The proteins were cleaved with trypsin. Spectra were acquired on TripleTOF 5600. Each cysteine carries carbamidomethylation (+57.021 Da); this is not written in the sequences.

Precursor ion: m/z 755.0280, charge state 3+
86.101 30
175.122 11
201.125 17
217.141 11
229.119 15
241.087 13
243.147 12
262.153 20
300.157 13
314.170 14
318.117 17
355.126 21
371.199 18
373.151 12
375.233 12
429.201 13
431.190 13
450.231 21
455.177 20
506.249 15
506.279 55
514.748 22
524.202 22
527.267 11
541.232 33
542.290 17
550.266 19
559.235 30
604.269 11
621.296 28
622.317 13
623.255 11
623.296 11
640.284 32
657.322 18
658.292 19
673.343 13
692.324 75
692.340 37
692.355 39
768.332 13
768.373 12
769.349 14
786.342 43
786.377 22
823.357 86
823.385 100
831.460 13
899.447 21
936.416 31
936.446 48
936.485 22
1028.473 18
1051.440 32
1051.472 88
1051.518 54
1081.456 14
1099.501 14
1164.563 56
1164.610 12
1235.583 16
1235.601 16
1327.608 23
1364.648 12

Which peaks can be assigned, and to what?
175.122  y1
229.119  internal LD
262.153  y2
300.157  internal ALD
314.170  internal LEA
355.126  b3-H2O
375.233  y3
455.177  b4-NH3
506.279  y4
541.232  b5-H2O
559.235  b5
604.269  y5-NH3
621.296  y5
640.284  b6-H2O
658.292  b6
692.340  y6
769.349  b7-NH3
786.377  b7
823.385  y7
899.447  b8
936.446  y8
1028.473  b9
1051.472  y9
1164.563  y10
1235.601  y11
1364.648  y12

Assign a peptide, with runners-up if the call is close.
QEDVSVQLEALDIMADMLSR
Estimated confidence: high
Other candidates: none close

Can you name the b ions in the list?
b5, b6, b7, b8 and b9.

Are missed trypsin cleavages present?
Missed sites: 0.